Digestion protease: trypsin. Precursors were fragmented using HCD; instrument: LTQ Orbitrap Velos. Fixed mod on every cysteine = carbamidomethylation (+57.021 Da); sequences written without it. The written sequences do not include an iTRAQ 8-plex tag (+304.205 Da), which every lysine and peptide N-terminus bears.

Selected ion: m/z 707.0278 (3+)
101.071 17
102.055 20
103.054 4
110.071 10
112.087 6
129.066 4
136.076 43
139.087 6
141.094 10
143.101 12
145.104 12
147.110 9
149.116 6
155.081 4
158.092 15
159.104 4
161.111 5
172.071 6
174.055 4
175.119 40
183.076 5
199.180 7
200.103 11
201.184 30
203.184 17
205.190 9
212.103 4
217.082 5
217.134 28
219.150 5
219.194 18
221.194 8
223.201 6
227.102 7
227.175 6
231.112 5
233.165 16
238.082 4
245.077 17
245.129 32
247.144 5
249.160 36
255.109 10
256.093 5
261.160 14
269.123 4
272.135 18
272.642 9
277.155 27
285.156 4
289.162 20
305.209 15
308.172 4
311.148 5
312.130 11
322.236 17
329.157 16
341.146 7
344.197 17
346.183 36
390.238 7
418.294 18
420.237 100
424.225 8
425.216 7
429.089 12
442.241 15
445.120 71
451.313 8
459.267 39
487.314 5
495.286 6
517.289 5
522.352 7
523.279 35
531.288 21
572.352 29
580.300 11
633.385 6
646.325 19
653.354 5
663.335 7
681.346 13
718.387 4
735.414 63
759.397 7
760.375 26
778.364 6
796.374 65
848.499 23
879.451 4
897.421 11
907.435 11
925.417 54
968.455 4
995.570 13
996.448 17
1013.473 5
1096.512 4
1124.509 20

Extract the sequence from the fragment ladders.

The precursor, m/z 707.0278 with charge state 3+, has neutral mass 2118.062 Da.

y fragments, read from the C-terminus, starting with one water and one proton (19.018):
y1 175.119: +156.101 = R
y2 289.162: +114.043 = N
y3 346.183: +57.021 = G
y4 459.267: +113.084 = L/I
y5 572.352: +113.085 = L/I
y6 735.414: +163.062 = Y
y7 848.499: +113.085 = L/I
y8 995.570: +147.071 = F
Whole peptide (MH+) minus the last y ion: 1123.50 = residues left unassigned

b ions, from the N-terminus, starting at a proton (1.007):
b? 523.279: +522.272 = tentatively A + M(+15.99), or M + S, after taking off the terminal +304.21, order unknown
b? 580.300: +57.021 = G
b? 681.346: +101.046 = T
b? 796.374: +115.028 = D
b? 925.417: +129.043 = E
b? 996.448: +71.031 = A
b? 1124.509: +128.061 = Q

Result: [522.272]GTDEAQFLYLLGNR, incomplete where a mass is shown. Any L could be I.

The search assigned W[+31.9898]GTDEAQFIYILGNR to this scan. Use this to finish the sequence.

522.272: [+304.2054]-W[+31.9898], 522.275 by calculation
Total: 2118.069 Da calculated, 2118.062 Da from the precursor.

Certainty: highly likely
Identified fragments:
| m/z | ion |
|---|---|
| 796.374 | b4 |
| 735.414 | y6 |
| 925.417 | b5 |
| 136.076 | imm Y |
| 175.119 | y1 |
| 459.267 | y4 |
| 249.160 | IY-CO internal |
| 346.183 | y3 |
| 523.279 | b1 |
| 572.352 | y5 |
| 277.155 | IY internal |
| 848.499 | y7 |
| 289.162 | y2 |
| 102.055 | imm E |
| 1124.509 | b7 |
| 272.135 | y2-NH3 |
| 996.448 | b6 |
| 245.077 | DE internal |
| 101.071 | imm Q |
| 329.157 | y3-NH3 |
| 233.165 | FI-CO internal |
| 442.241 | y4-NH3 |
| 305.209 | whole tag |
| 158.092 | y1-NH3 |
| 261.160 | FI internal |
| 681.346 | b3 |
| 995.570 | y8 |
| 200.103 | AQ internal |
| 897.421 | a5 |
| 580.300 | b2 |
| 424.225 | FIY internal |
| 199.180 | IL-CO internal |
| 663.335 | b3-H2O |
| 390.238 | IYI internal |
| 495.286 | a1 |
| 172.071 | GN internal |
| 227.175 | IL internal |
| 778.364 | b4-H2O |
| 112.087 | imm R-NH3 |
| 217.082 | TD internal |
| 653.354 | a3 |
| 1096.512 | a7 |
| 968.455 | a6 |
| 285.156 | LGN internal |
| 718.387 | y6-NH3 |